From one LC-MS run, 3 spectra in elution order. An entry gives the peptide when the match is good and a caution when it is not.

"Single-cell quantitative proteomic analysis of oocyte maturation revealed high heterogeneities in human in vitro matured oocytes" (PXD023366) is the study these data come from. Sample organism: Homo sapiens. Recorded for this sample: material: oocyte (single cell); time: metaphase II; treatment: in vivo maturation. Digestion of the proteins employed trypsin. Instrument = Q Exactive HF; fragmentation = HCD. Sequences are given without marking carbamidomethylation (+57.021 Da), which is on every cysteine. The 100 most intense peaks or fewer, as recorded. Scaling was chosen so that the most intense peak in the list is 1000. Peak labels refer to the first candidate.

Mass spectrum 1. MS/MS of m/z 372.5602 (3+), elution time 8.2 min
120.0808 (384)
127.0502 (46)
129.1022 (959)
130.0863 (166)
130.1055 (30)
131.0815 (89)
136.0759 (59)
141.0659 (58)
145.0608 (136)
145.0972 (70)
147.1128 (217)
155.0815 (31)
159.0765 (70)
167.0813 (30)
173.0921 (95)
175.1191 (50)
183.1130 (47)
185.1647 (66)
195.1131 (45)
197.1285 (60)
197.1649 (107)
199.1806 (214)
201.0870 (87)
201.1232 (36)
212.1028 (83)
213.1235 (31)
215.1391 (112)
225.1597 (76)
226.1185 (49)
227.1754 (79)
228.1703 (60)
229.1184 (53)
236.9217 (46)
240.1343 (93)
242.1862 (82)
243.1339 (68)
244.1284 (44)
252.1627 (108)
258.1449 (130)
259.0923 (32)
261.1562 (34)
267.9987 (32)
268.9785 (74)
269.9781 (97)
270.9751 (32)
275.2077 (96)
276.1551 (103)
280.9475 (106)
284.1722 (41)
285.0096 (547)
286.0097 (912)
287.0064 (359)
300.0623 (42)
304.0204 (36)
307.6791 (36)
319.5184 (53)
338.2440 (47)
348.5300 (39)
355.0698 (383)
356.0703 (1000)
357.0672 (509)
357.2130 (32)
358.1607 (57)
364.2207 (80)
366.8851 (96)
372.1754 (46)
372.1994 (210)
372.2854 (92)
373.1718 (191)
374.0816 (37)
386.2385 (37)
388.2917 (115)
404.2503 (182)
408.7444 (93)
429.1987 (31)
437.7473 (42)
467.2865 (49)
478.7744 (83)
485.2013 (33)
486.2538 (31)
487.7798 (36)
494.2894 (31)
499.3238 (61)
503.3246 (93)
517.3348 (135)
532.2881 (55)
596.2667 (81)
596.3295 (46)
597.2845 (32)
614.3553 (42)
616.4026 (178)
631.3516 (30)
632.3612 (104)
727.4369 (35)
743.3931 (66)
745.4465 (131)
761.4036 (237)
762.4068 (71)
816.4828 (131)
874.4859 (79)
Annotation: y1-H2O+ at 129.1022; y1-NH3+ at 130.0863; y1-H2O+ iso1 at 130.1055; y1+ at 147.1128; b2-NH3+ at 225.1597; b2+ at 242.1862; y4++ at 252.1627; y2-H2O+ at 258.1449; y2+ at 276.1551; y5-H2O++ at 307.6791; b3-NH3+ at 338.2440; precursor-NH3+++ at 366.8851; y3-H2O+ at 386.2385; y3+ at 404.2503; y7++ at 437.7473; b4-NH3+ at 467.2865; y8++ at 494.2894; b5-NH3+ at 596.3295; y5-H2O+ at 614.3553; y5+ at 632.3612; y6-H2O+ at 743.3931; y6+ at 761.4036; y6+ iso1 at 762.4068; y7+ at 874.4859
Call: KLLEEVKEK (confidence 99%)
Modifications: none
Molecular formula: C50H90N12O16
Error: -0.9 ppm
Intensity explained: 25%
Backbone bonds with an ion: 8 of 8
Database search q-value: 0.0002
Protein: NACHT, LRR and PYD domains-containing protein 7 (NLRP7, Q8WX94)
Species: Homo sapiens
Measured neutral mass: 1114.659 Da

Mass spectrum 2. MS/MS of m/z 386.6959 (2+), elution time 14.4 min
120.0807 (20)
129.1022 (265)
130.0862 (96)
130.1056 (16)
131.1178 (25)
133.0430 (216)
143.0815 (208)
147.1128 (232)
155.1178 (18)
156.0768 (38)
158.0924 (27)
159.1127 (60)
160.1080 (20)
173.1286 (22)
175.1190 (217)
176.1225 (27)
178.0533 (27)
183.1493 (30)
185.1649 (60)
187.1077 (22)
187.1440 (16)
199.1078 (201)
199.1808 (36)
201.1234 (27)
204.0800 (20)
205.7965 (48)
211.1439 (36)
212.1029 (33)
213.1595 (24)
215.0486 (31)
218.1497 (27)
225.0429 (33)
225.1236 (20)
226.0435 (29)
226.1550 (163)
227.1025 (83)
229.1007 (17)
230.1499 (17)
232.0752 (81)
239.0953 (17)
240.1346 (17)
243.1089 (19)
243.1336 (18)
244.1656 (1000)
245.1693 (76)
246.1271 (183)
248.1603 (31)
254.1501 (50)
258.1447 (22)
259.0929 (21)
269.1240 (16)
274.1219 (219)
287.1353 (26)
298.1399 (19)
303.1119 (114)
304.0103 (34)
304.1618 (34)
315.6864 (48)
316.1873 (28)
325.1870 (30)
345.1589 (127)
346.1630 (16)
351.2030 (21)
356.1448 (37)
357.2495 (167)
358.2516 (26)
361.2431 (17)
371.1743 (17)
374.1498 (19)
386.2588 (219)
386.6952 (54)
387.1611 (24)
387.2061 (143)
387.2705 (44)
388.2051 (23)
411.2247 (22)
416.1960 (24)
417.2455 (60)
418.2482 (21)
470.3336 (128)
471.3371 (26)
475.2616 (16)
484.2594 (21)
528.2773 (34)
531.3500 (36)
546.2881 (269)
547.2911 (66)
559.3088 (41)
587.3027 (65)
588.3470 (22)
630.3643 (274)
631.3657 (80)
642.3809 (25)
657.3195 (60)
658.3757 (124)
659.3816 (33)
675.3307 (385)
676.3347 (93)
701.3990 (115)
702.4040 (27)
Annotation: no ion series assigned
Call: unidentified
Measured neutral mass: 771.377 Da
Part of the spectrum fits: AACLLPK (2+), giving b2+ at 143.0815; y1+ at 147.1128; y2+ at 244.1656; b3+ at 303.1119; y3+ at 357.2495; b4+ at 416.1960; y4+ at 470.3336; y5+ at 630.3643; y6+ at 701.3990

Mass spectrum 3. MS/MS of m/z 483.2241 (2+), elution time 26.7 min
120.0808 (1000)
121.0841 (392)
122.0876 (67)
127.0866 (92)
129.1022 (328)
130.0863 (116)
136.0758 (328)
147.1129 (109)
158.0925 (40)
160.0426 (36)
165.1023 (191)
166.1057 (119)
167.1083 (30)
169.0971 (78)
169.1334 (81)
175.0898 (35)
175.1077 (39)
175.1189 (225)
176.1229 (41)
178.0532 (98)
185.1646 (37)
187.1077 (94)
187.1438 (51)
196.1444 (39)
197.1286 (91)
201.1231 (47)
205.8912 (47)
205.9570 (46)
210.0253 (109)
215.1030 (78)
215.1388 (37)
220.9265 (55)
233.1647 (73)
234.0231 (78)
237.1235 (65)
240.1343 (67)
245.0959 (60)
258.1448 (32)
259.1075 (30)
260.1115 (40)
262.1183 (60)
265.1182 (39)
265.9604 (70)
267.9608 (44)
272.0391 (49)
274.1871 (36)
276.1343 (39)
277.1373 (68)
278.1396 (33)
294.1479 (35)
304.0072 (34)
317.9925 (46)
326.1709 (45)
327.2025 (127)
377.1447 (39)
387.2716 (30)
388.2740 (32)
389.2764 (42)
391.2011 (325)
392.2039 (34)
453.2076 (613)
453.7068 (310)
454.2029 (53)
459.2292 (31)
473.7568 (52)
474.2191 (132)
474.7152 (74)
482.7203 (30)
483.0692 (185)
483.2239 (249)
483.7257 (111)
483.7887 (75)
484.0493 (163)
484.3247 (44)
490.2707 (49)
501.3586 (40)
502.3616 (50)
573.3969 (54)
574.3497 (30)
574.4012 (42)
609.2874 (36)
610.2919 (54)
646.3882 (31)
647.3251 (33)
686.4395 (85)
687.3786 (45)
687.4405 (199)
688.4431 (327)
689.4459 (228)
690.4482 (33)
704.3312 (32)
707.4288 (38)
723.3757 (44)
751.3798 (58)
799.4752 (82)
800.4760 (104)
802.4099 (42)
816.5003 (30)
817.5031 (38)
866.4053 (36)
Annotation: no ion series assigned
Call: no confident match
Measured neutral mass: 964.434 Da